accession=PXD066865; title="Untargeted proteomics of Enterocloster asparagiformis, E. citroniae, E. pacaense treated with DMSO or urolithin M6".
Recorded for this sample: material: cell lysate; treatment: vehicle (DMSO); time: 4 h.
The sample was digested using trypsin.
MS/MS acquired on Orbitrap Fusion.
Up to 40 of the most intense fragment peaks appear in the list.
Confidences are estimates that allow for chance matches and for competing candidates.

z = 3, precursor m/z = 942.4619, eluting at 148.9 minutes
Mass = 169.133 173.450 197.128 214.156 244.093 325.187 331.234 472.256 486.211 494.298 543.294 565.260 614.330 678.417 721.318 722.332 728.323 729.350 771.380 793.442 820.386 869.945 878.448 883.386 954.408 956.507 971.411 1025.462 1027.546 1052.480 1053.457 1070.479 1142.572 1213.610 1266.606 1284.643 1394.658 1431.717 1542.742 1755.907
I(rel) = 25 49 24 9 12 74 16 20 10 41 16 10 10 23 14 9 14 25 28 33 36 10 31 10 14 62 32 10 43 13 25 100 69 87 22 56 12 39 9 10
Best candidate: SYKDAYNEVPVQFAADAYDAIYAIK
Conf.: 50%
Other possibilities: SYKDAYNEVPVQFAADAYDAIYALK - 50%
I/L variants: identical fragment masses.
Identified fragments under the best match:
- 1070.479: b9
- 1213.610: y11
- 325.187: internal-PVQ
- 1142.572: y10
- 956.507: y8
- 1284.643: y12
- 1027.546: y9
- 494.298: y4
- 1431.717: y13
- 793.442: y7
- 971.411: b8
- 878.448: y16^2
- 169.133: internal-VP-CO
- 1053.457: b9-NH3
- 197.128: internal-VP
- 678.417: y6
- 1266.606: b11
- 472.256: internal-PVQF
- 331.234: y3
- 543.294: internal-PVQFA
- 728.323: b6
- 1052.480: b9-H2O
- 1394.658: b12
- 244.093: internal-NE
- 614.330: internal-PVQFAA
- 565.260: b5
- 486.211: b8^2
- 869.945: y16-NH3^2
- 1755.907: y16
- 1542.742: y14-NH3